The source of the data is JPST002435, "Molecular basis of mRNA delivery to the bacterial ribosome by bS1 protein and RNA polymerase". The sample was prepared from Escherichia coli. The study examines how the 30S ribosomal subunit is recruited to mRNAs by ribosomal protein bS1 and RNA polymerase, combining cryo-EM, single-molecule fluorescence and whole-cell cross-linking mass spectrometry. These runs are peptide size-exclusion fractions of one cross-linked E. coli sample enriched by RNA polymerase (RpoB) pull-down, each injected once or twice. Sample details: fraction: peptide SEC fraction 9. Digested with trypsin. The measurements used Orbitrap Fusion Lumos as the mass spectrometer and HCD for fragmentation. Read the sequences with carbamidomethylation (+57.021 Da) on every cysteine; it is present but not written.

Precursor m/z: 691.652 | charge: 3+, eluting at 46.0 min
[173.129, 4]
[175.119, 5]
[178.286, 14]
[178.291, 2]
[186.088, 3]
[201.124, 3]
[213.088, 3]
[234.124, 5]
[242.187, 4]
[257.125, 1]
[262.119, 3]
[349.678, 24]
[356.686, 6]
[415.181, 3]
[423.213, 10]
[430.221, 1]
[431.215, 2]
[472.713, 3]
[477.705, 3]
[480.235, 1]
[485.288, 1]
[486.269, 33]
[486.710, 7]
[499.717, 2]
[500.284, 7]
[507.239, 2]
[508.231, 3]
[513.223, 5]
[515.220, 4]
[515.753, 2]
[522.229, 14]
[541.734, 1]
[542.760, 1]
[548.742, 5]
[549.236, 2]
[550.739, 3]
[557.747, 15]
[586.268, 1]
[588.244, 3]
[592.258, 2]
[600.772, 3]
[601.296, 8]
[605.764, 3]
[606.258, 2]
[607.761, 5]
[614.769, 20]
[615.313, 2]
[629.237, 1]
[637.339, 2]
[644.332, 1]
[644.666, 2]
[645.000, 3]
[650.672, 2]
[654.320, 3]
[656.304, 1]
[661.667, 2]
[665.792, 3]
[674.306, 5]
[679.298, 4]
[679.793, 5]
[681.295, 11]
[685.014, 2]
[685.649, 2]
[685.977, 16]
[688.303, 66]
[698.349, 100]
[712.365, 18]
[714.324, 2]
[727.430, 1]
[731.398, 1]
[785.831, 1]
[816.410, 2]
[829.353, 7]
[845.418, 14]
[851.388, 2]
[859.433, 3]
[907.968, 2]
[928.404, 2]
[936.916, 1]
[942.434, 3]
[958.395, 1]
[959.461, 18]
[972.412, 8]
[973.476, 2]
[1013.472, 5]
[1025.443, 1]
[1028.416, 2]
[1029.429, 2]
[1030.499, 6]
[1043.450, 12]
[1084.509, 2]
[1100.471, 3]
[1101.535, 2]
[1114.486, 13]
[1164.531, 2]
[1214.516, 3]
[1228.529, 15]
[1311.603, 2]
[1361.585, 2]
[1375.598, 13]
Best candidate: TVTHM(ox)QDE(me)AANFPDPVDR
Conf.: good
Calculated monoisotopic mass: 2071.9269 Da
Share of listed intensity explained: 77%
Bond coverage: 12 of 17
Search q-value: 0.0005
Source protein: RNA polymerase-binding transcription factor DksA (dksA, P0ABS3)
Protein positions: 58-75
Residues the ladder does not order: T1-V2, T3-M5, P15-D17
Fragment assignments:
- 698.349: y6
- 688.303: b12(2+)
- 486.269: y4
- 349.678: y6(2+)
- 614.769: b11(2+)
- 959.461: y8
- 685.977: prec-NH3(3+)
- 557.747: b10(2+)
- 1228.529: b11
- 522.229: b9(2+)
- 845.418: y7
- 1375.598: b12
- 1114.486: b10
- 1043.450: b9
- 423.213: y7(2+)
- 601.296: y5
- 972.412: b8
- 829.353: b7
- 486.710: b8(2+)
- 1030.499: y9
- 513.223: b9-H2O(2+)
- 1013.472: y9-NH3
- 175.119: y1
- 548.742: b10-H2O(2+)
- 234.124: NF-CO internal
- 679.793: b12-NH3(2+)
- 173.129: a2
- 679.298: b12-H2O(2+)
- 213.088: PD internal
- 201.124: b2
- 942.434: y8-NH3
- 262.119: NF internal
- 415.181: b7(2+)
- 605.764: b11-H2O(2+)
- 477.705: b8-H2O(2+)
- 186.088: AN internal
- 1101.535: y10
- 515.753: y9(2+)
- 685.649: prec-H2O(3+)
- 549.236: b10-NH3(2+)
- 606.258: b11-NH3(2+)
- 1164.531: b11-CH4SO
- 1084.509: y10-NH3
- 714.324: b6
- 928.404: y16-NH3(2+)
- 1311.603: b12-CH4SO
- 507.239: y9-NH3(2+)
- 936.916: y16(2+)
- 257.125: AAN internal
- 480.235: y8(2+)
- 586.268: b5
- 785.831: b14-NH3(2+)
- 1025.443: b9-H2O
- 542.760: y10-NH3(2+)